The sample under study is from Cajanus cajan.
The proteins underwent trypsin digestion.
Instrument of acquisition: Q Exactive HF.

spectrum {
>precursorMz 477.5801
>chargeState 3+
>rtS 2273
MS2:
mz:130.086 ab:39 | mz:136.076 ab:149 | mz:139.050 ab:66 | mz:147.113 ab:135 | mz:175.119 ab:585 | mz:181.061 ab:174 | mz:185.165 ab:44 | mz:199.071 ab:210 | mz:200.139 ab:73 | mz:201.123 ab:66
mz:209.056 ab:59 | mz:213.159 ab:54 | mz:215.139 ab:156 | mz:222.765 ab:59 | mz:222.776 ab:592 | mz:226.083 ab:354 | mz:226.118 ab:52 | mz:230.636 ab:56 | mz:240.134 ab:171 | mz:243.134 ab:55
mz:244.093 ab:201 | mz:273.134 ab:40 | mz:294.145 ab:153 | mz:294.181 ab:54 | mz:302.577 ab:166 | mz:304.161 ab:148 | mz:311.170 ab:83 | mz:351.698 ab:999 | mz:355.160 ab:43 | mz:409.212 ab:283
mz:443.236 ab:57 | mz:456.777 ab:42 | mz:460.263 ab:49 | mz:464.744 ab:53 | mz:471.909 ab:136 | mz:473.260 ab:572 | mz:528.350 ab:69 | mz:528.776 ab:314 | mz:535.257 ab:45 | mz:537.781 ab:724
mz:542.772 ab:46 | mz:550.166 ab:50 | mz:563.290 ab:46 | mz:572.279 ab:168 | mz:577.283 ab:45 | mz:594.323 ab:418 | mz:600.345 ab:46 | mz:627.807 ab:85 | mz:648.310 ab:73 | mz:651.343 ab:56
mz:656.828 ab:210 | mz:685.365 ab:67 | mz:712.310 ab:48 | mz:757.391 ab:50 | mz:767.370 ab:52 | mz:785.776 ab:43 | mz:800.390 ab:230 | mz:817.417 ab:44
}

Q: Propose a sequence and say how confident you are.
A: ENIEKDIERER
Estimated confidence: very strong, 99%

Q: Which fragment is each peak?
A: 175.12: y1; 304.16: y2; 460.26: y3; 230.64: y3²⁺; 351.70: y5²⁺; 817.42: y6; 409.21: y6²⁺; 473.26: y7²⁺; 537.78: y8²⁺; 594.32: y9²⁺; 651.34: y10²⁺; 244.09: b2; 443.24: y3-NH3; 572.28: y4-NH3; 685.37: y5-NH3; 800.39: y6-NH3; 464.74: y7-NH3²⁺; 528.78: y8-H2O²⁺; 226.08: b2-H2O; 712.31: b6-NH3; 471.91: precursor-NH3³⁺; 215.14: internal IE-CO; 243.13: internal IE